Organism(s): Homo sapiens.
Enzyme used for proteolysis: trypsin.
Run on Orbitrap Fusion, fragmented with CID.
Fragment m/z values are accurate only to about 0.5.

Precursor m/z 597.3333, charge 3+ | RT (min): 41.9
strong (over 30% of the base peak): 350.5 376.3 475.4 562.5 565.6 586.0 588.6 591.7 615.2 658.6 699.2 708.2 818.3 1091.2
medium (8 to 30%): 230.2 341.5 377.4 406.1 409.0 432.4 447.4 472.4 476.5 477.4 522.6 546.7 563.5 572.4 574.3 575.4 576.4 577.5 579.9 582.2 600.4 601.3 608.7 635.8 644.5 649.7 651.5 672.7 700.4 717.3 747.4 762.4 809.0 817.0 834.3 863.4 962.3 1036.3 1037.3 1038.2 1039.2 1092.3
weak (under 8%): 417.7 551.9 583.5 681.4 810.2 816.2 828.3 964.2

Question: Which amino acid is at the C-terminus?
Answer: It is lysine (K).

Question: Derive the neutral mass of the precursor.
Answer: 1788.978 Da. Working: subtract the proton mass 1.00728 from the m/z, then multiply by 3.

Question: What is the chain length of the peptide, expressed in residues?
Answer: Residue count: 11.

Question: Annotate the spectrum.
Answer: y4++ 350.5; y1 376.3; y1 isotope 377.4; b5-H2O++ 409.0; b5++ 417.7; b2 472.4; y2 475.4; y2 isotope 476.5; y7++ 522.6; b7++ 546.7; y3 562.5; y3 isotope 563.5; a3 572.4; b3-NH3 583.5; precursor-H2O+++ 591.7; b3 600.4; b8++ 615.2; b9++ 658.6; y4-H2O 681.4; b10++ 708.2; b4 747.4; y5 828.3; b5 834.3

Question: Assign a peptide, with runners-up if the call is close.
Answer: (tmt)-IEQFSQEHSVK(tmt) (99%)

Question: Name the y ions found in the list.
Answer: y1, y2, y3, y4, y5 and y7.